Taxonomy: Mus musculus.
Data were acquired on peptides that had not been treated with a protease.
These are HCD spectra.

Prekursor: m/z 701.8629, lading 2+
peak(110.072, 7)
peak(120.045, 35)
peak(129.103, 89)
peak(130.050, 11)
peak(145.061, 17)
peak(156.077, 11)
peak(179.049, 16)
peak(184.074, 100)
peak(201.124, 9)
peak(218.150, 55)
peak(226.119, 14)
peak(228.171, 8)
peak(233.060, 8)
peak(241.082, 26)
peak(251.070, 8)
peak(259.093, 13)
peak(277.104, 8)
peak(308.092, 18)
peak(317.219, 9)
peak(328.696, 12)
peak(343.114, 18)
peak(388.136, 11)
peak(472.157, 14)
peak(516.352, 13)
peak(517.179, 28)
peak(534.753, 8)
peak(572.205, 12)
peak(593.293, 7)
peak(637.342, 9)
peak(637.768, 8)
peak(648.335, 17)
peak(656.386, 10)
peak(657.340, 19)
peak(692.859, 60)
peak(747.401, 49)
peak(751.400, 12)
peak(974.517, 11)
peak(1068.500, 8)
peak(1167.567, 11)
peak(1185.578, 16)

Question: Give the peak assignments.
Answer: 218.150 (y(2)), 317.219 (y(3)), 516.352 (y(5)), 974.517 (y(9)), 637.342 (y(12)^2), 1185.578 (b(11)), 593.293 (b(11)^2), 657.340 (b(12)^2), 201.124 (y(2)-17), 1068.500 (b(10)-18), 534.753 (b(10)-18^2), 1167.567 (b(11)-18), 648.335 (b(12)-18^2), 692.859 (prec-18^2)

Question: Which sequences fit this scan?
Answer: EGNKEDVDKAVKA - confident, 99%

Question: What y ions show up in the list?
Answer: y2, y3, y5, y9 and y12.

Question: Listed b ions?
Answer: b11 and b12.

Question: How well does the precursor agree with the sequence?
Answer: m/z calculated: 701.8623. Resulting error: +0.9 ppm.